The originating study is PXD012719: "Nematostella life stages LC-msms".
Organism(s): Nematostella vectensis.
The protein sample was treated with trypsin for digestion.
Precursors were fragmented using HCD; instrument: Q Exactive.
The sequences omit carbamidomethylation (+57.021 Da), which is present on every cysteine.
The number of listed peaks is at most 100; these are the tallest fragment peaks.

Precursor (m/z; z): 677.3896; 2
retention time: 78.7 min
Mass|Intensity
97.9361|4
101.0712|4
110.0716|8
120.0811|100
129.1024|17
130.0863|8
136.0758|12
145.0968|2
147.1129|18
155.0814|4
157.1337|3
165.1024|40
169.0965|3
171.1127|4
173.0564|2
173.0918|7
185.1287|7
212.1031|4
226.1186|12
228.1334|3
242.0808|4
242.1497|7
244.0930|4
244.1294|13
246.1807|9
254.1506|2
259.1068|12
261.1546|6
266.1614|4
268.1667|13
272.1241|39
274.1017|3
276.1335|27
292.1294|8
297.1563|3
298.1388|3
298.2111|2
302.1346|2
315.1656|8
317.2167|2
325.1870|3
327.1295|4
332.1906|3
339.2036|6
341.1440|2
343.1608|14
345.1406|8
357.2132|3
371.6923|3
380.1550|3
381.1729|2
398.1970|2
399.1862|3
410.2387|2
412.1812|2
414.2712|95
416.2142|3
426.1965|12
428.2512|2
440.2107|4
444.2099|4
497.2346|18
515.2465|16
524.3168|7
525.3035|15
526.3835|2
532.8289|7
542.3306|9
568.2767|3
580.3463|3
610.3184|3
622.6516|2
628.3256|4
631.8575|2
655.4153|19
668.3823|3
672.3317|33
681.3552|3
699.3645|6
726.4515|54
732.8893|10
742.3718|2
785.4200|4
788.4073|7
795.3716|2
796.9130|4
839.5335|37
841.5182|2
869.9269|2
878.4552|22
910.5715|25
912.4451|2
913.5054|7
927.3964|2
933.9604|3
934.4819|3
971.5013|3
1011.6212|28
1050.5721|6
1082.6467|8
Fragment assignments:
mz,ion
414.2712,y4
726.4515,y7
272.1241,b3
839.5335,y8
1011.6212,y10
910.5715,y9
655.4153,y6
497.2346,b6-H2O
147.1129,y1
129.1024,y1-H2O
515.2465,b6
525.3035,y5-NH3
343.1608,b4
244.1294,a3
268.1667,PAV internal
226.1186,QP internal
426.1965,b5-H2O
542.3306,y5
246.1807,y2
130.0863,y1-NH3
315.1656,a4
1082.6467,y11
242.1497,LQ internal
185.1287,AI internal
173.0918,AT internal
532.8289,y11-H2O(2+)
339.2036,LQP internal
699.3645,b8
171.1127,VA internal
101.0712,Q immonium
444.2099,b5
155.0814,AT-H2O internal
628.3256,b7
668.3823,prec-H2O(2+)
169.0965,PA internal
681.3552,b8-H2O
157.1337,AI-CO internal
416.2142,a5
357.2132,ATAI internal
297.1563,QPA internal
610.3184,b7-H2O
317.2167,y3
298.2111,IAL internal
145.0968,AT-CO internal
173.0564,b2
410.2387,ALQP internal
Ranked matches:
- GDVATAIALQPAVK: confident, 99%
Monoisotopic mass: 1352.7664 Da; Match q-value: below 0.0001; Protein match: Superoxide dismutase (NEMVEDRAFT_v1g236349, A7RHP7); Protein positions: 75-88; Precursor neutral mass: 1352.765 Da; Order not fixed by the main ion series: G1-D2